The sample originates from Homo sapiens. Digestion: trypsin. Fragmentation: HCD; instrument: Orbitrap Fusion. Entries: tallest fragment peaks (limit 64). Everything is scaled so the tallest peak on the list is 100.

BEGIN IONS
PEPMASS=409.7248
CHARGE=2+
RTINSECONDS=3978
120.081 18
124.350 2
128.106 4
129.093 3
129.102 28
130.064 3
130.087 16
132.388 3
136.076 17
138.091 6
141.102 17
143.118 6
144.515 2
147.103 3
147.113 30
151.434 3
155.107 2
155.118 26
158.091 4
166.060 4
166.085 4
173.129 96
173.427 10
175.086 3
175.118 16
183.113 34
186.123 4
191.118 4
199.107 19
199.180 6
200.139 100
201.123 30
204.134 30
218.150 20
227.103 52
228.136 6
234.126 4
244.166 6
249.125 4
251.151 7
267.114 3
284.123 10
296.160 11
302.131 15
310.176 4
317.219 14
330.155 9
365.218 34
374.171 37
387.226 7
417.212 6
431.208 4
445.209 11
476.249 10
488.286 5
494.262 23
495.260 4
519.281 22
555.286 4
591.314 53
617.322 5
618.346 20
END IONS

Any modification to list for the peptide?
None to report.

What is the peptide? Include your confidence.
NLPEFAK, probability 98%

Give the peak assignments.
147.113 → y1
218.150 → y2
365.218 → y3
494.262 → y4
591.314 → y5
296.160 → y5^2+
228.136 → b2
129.102 → y1-18
130.087 → y1-17
201.123 → y2-17
476.249 → y4-18
200.139 → a2
374.171 → PEF internal
445.209 → PEFA internal
120.081 → immonium F

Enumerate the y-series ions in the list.
y1, y2, y3, y4 and y5.

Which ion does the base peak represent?
The ion at m/z 200.139 is a2, corresponding to the first 2 residues (NL), charge 1+, minus CO.

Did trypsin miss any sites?
Zero missed sites.